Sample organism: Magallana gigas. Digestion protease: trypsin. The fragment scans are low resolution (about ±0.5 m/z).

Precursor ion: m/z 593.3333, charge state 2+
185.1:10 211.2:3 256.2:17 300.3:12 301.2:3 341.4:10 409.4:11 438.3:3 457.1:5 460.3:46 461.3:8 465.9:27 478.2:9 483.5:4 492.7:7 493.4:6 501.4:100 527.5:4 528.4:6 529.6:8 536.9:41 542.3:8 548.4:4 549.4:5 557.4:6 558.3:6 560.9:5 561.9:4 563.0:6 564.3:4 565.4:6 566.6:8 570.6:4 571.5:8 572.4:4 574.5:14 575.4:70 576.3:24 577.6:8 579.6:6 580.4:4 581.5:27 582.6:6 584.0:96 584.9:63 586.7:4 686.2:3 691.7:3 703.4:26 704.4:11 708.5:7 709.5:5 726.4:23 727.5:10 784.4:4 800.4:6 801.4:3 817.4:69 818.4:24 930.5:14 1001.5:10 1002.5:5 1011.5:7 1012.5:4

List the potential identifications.
#1 LAAINKDGVER | 0.99

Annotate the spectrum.
y4 (460.3); y5 (575.4); y6 (703.4); y7 (817.4); y7^2 (409.4); y8 (930.5); y8^2 (465.9); y9 (1001.5); y9^2 (501.4); y10^2 (536.9); b2 (185.1); b3 (256.2); b7 (726.4); b10 (1011.5); y5-H2O (557.4); y7-NH3 (800.4); b7-H2O (708.5); a4 (341.4); precursor-H2O^2 (584.0); y4+i (461.3); y5+i (576.3); y6+i (704.4); b7+i (727.5); y7-NH3+i (801.4); y7+i (818.4); y9+i (1002.5); b10+i (1012.5)